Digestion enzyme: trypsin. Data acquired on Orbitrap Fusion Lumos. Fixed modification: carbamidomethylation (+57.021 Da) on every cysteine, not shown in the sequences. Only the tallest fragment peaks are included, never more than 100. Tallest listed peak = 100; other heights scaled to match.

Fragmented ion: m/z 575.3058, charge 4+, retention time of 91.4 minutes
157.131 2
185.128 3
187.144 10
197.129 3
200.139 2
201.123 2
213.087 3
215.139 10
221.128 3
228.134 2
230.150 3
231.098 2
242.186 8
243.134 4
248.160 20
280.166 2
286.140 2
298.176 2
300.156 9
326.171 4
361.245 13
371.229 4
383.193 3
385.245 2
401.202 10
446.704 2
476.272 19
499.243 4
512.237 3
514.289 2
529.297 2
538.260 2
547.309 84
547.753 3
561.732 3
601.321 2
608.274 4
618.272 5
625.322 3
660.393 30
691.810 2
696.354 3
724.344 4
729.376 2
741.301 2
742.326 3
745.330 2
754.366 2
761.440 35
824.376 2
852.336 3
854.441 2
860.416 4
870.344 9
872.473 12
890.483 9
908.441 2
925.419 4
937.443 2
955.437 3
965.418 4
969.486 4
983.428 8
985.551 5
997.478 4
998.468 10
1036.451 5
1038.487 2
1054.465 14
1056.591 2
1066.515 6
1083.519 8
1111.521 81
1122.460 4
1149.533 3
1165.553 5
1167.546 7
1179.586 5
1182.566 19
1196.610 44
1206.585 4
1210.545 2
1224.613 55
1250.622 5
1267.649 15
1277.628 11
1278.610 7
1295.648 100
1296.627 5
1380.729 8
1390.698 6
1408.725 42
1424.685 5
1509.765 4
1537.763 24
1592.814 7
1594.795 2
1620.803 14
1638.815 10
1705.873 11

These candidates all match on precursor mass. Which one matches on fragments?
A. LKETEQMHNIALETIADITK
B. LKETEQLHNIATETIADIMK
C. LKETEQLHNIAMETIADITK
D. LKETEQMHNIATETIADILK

Option A. Matching the b and y ions to the spectrum gives 21 for A, 4 for B, 15 for C and 11 for D.

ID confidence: 99%
Fragment ions: int(IA) (185.13) | int(TI-CO) (187.14) | int(TI-H2O) (197.13) | int(NI-CO) (200.14) | int(ET-H2O) (213.09) | int(TI) (215.14) | int(NI) (228.13) | y2-H2O (230.15) | int(ET) (231.10) | b2 (242.19) | int(LE) (243.13) | y2 (248.16) | int(IAD) (300.16) | y3 (361.25) | b3 (371.23) | int(TIAD) (401.20) | y4 (476.27) | b8++ (499.24) | y5-H2O (529.30) | y5 (547.31) | b9-NH3++ (547.75) | b5 (601.32) | y6 (660.39) | b12-NH3++ (696.35) | b6 (729.38) | y7 (761.44) | b7 (860.42) | y8-H2O (872.47) | y8 (890.48) | b17++ (969.49) | y9-H2O (985.55) | b8 (997.48) | y10-H2O (1056.59) | a9 (1083.52) | b9 (1111.52) | a10 (1196.61) | b10-H2O (1206.59) | b10 (1224.61) | a11 (1267.65) | b11-H2O (1277.63) | b11-NH3 (1278.61) | b11 (1295.65) | a12 (1380.73) | b12 (1408.73) | a13 (1509.77) | b13 (1537.76) | b14-H2O (1620.80) | b14 (1638.82)